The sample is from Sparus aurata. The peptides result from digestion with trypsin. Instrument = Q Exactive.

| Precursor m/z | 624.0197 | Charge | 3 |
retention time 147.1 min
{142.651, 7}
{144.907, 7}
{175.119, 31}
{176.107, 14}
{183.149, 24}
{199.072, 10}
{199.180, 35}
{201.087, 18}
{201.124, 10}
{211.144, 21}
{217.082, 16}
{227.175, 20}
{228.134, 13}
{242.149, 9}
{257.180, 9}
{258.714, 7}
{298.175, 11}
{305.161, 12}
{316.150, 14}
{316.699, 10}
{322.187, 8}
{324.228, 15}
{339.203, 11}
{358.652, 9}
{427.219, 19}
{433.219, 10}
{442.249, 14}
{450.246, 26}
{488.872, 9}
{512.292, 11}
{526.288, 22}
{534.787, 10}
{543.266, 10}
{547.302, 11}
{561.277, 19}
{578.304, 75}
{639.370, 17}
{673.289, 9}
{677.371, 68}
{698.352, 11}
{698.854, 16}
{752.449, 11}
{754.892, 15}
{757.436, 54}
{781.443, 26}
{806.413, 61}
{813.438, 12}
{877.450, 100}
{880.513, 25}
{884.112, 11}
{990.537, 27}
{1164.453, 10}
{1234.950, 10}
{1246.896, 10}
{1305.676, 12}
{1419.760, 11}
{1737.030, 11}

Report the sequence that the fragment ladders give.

The neutral mass of the precursor (m/z 624.0197, 3+) is 1869.037 Da.

Beginning at water plus a proton (19.018), read the y ions from the C-terminus:
y1 175.119: +156.101 = R
y2 322.187: +147.068 = F
y3 450.246: +128.059 = Q
y4 578.304: +128.058 = Q
y5 677.371: +99.067 = V
y6 806.413: +129.042 = E
y7 877.450: +71.037 = A
y8 990.537: +113.087 = L/I
y? 1305.676: +315.139 = possibly E + W
From the final y ion to the whole peptide (MH+): 564.37 = residues left unassigned

Reading from the N-terminal end, the b series starts at a proton (1.007):
b2 227.175: +226.168 = perhaps L/I + L/I
b? 781.443: +554.268 = residues left unassigned
b? 880.513: +99.070 = V

Given the precursor mass, the b ion at 227.175 and the y ion at 1305.676 break bonds that are 338.20 apart: residues left unassigned
Given the precursor mass, the b ion at 781.443 and the y ion at 1305.676 break bonds that are 216.07 apart: possibly D + T, or E + S

So far the sequence reads [226.168 Da][338.20 Da][216.07 Da]VLAEVQQFR, with masses in place of the unread parts. I and L are not distinguished.

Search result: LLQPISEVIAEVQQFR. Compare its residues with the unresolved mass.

226.168: LL, 226.168 by calculation
338.20: QPI, 338.195 by calculation
216.07: SE, 216.075 by calculation
Its calculated mass is 1869.036 Da, and the precursor gives 1869.037.

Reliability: 0.99
Peaks accounted for:
y1	175.12
y2	322.19
y3	450.25
y4	578.30
y5	677.37
y6	806.41
y7	877.45
y8	990.54
y11	1305.68
b2	227.18
b7	781.44
b8	880.51
y2-NH3	305.16
y3-NH3	433.22
y4-NH3	561.28
y14-H2O^2	813.44
a2	199.18
int PI-CO	183.15
int SE-H2O	199.07
int AE	201.09
int IS	201.12
int PI	211.14
int SE	217.08
int VQ	228.13
int LQ	242.15
int PIS	298.18
int SEV	316.15
int LQP	339.20
int PISE	427.22
int PISEV	526.29
int PISEVI	639.37